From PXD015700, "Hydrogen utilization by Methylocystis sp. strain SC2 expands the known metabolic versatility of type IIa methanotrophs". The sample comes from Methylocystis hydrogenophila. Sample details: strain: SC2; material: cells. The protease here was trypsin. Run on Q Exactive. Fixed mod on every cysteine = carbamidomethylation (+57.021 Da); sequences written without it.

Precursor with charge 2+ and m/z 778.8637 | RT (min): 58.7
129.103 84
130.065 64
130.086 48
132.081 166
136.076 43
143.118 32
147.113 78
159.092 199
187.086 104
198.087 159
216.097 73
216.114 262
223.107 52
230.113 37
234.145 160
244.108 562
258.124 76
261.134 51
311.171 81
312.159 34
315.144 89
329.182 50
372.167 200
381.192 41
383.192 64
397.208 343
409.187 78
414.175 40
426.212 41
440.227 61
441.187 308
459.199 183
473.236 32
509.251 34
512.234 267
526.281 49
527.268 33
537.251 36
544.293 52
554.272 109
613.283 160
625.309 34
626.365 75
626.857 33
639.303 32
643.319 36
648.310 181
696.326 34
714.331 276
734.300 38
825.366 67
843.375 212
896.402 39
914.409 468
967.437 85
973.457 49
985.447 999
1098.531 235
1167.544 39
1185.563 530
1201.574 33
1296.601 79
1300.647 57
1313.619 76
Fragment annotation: 147.113 y1 +K, 234.145 y2 +S, 397.208 y3 +Y, 512.234 y4 +D, 613.283 y5 +T, 714.331 y6 +T, 843.375 y7 +E, 914.409 y8 +A, 985.447 y9 +A, 1098.531 y10 +I, 1185.563 y11 +S, 1313.619 y12 +Q, 244.108 b2 +GW, 372.167 b3 +Q, 459.199 b4 +S, 643.319 b6 +IA, 129.103 y1-H2O, 130.086 y1-NH3, 696.326 y6-H2O, 825.366 y7-H2O, 896.402 y8-H2O, 967.437 y9-H2O, 1167.544 y11-H2O, 1296.601 y12-NH3, 648.310 y12-H2O(2+), 441.187 b4-H2O, 554.272 b5-H2O, 625.309 b6-H2O, 216.114 a2, 198.087 int. QS-H2O, 216.097 int. QS, 311.171 int. QSI-H2O, 315.144 int. WQ, 329.182 int. QSI, 136.076 imm. Y, 159.092 imm. W
Top hit: GWQSIAAETTDYSK - 0.99
PTMs: none; Precursor error: -1.7 ppm; Bond coverage: 12 of 13; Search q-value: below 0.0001; Observed mass: 1555.713 Da; Order not fixed by the main ion series: G1-W2